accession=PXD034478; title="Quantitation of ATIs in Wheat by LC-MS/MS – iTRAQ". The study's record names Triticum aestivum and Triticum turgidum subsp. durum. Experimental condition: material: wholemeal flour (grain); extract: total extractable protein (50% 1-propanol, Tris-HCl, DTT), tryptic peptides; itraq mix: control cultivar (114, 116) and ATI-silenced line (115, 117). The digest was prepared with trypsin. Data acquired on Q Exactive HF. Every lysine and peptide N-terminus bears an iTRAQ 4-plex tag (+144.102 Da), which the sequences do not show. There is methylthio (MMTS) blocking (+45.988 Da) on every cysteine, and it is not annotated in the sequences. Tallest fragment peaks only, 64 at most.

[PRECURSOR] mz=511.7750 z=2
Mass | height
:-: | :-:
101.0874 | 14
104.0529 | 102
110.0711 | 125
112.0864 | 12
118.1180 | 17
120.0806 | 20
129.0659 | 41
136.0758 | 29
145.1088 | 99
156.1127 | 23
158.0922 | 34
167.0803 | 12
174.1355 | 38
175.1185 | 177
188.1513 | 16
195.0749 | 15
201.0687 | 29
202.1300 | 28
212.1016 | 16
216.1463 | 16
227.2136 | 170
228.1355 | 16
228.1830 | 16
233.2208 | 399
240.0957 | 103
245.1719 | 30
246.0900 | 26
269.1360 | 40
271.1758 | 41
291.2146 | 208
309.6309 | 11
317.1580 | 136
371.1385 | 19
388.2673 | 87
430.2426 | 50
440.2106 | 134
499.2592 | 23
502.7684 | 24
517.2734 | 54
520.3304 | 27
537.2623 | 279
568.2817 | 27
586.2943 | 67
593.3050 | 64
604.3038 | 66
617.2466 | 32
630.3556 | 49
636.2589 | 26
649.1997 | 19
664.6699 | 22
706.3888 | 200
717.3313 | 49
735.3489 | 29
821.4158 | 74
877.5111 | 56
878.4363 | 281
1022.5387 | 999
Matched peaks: 175.1185 y1 +R, 593.3050 y5, 706.3888 y6 +L, 821.4158 y7 +D, 202.1300 b1 +G, 317.1580 b2 +D, 430.2426 b3 +L, 517.2734 b4 +S, 604.3038 b5 +S, 735.3489 b6 +M, 158.0922 y1-NH3, 271.1758 y2-NH3, 499.2592 b4-H2O, 586.2943 b5-H2O, 717.3313 b6-H2O, 174.1355 a1, 502.7684 prec-H2O 2+, 1022.5387 prec, 104.0529 M immonium, 112.0864 R-NH3 immonium, 145.1088 tag ion
Peptide call: GDLSSMLR
Chance of being right: 0.99
Modifications: only the fixed ones | Calculated mass: 1021.5348 Da | Mass error: +0.6 ppm | Intensity explained: 49% | Cleavages seen: 7 of 7 | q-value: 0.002 | Observed mass: 1021.535 Da | Cleavage: one end was not made by the enzyme